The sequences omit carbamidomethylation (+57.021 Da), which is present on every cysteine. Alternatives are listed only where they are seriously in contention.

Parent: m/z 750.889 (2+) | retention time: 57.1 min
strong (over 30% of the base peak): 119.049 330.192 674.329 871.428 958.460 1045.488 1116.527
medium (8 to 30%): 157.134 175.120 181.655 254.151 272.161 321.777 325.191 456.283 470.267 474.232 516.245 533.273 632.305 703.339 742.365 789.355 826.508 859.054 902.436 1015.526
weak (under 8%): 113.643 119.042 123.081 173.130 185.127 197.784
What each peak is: 175.12 y1, 474.23 y4, 632.31 y6, 703.34 y7, 871.43 y9, 958.46 y10, 1045.49 y11, 1116.53 y12, 185.13 b2, 272.16 b3, 456.28 b5, 254.15 b3-H2O, 157.13 a2
Leading candidate: AISLASSPAAGTPSDR
Confidence: firm, 99%
Alternatives: -
PTMs: none
Elemental formula: C62H105N19O24
Theoretical neutral mass: 1499.7580 Da
Share of listed intensity explained: 52%
Backbone bonds with an ion: 10 of 15
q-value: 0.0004
Protein: Phenolphthiocerol/phthiocerol polyketide synthase subunit A (ppsA, P9WQE7)
Protein positions: 1081-1096
Taxon: Mycobacterium tuberculosis
Likely interfering peptide: DGNQALIDPM(+15.99)SPAR [z=2] - 674.33 y6, 789.36 y7, 902.44 y8, 1015.53 y9

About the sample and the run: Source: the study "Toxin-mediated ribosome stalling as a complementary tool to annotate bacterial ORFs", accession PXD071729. The biological source of the sample is Mycobacterium tuberculosis H37Rv. The peptides result from digestion with trypsin. Instrument for these spectra: Orbitrap Eclipse.